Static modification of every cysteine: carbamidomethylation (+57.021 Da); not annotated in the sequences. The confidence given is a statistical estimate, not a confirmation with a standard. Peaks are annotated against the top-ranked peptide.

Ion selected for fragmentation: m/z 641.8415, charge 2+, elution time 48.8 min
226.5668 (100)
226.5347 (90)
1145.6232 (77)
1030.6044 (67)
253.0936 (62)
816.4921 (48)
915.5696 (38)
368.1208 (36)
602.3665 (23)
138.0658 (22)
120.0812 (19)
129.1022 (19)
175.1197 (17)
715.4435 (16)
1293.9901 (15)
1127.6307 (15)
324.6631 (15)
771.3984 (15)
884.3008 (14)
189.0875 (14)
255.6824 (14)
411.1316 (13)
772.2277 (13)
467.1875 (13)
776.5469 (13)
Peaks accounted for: {"y1": 175.1197, "y5": 602.3665, "y6": 715.4435, "y7": 816.4921, "y8": 915.5696, "y9": 1030.6044, "y10": 1145.6232, "b2": 253.0936, "b3": 368.1208, "b4": 467.1875}
Peptide call: HDDVTISLLNR (0.99)
Modified residues: none
Monoisotopic mass: 1281.6677 Da
Precursor mass error: +0.6 ppm
Cleavages seen: 7 of 10
Residues the ladder does not order: S7-N10

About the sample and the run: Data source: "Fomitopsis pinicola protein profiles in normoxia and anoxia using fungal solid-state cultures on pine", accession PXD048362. Source organism: Fomitopsis pinicola. Enzyme used for proteolysis: trypsin. Acquisition instrument: Orbitrap Exploris 480.